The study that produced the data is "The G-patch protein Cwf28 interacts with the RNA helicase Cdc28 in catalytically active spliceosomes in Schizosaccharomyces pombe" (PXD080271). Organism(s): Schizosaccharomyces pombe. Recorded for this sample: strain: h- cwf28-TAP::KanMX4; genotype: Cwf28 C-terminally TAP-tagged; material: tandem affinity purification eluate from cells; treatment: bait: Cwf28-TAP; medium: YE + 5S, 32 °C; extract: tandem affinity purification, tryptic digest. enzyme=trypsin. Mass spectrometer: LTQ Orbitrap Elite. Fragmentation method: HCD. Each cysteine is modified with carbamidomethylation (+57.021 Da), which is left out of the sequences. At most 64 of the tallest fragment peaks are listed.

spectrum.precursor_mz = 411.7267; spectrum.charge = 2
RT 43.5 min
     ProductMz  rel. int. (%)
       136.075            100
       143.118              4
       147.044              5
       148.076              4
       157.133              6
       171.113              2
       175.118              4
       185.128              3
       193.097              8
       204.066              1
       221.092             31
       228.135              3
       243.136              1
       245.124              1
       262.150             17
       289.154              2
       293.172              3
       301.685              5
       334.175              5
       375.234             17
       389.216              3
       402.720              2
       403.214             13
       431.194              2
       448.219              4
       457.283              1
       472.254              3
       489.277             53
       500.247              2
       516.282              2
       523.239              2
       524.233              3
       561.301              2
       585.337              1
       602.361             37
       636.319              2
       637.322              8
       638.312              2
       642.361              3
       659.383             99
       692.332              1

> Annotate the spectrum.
{"Y immonium": 136.075, "internal GL-28": 143.118, "internal GL": 171.113, "y1": 175.118, "a2": 193.097, "b2": 221.092, "internal LN": 228.135, "y2-17": 245.124, "y2": 262.150, "y5-17^2": 293.172, "y5^2": 301.685, "b3": 334.175, "y3": 375.234, "precursor-18^2": 402.720, "precursor-17^2": 403.214, "b4-17": 431.194, "b4": 448.219, "y4-17": 472.254, "y4": 489.277, "b5": 561.301, "y5-17": 585.337, "y5": 602.361, "y6-17": 642.361, "y6": 659.383}

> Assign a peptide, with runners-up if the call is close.
1) YGLNISR (high, 99%)

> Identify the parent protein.
Small ribosomal subunit protein uS14 (rps29, O74329), residues 34 to 40.